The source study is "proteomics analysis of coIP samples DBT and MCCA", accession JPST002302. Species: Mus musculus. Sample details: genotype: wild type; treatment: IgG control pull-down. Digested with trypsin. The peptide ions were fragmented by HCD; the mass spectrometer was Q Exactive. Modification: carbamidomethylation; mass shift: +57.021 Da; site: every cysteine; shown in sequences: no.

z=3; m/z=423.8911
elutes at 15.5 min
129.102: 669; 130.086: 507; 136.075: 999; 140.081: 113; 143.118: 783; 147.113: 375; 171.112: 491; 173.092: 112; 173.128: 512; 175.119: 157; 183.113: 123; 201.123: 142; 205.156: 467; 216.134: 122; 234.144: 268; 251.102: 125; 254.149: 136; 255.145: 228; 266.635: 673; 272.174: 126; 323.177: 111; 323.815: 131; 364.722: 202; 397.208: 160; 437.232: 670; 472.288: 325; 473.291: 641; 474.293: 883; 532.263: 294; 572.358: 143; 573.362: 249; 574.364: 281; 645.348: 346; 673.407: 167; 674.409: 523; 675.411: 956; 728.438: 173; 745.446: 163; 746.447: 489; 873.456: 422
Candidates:
- [+26.0157]-HRPDLIDYSK, toss-up, 55%
Precursor neutral mass: 1268.651 Da
Ion assignments:
129.102: 669 [y1-H2O]; 130.086: 507 [y1-NH3]; 136.075: 999 [immonium Y]; 140.081: 113 [n/a]; 143.118: 783 [n/a]; 147.113: 375 [y1]; 171.112: 491 [n/a]; 173.092: 112 [n/a]; 173.128: 512 [n/a]; 175.119: 157 [n/a]; 183.113: 123 [n/a]; 201.123: 142 [n/a]; 205.156: 467 [n/a]; 216.134: 122 [y2-H2O]; 234.144: 268 [y2]; 251.102: 125 [n/a]; 254.149: 136 [n/a]; 255.145: 228 [n/a]; 266.635: 673 [b4^2+]; 272.174: 126 [n/a]; 323.177: 111 [b5^2+]; 323.815: 131 [n/a]; 364.722: 202 [n/a]; 397.208: 160 [y3]; 437.232: 670 [b7^2+]; 472.288: 325 [n/a]; 473.291: 641 [n/a]; 474.293: 883 [n/a]; 532.263: 294 [b4]; 572.358: 143 [n/a]; 573.362: 249 [n/a]; 574.364: 281 [n/a]; 645.348: 346 [b5]; 673.407: 167 [n/a]; 674.409: 523 [n/a]; 675.411: 956 [n/a]; 728.438: 173 [n/a]; 745.446: 163 [n/a]; 746.447: 489 [n/a]; 873.456: 422 [b7]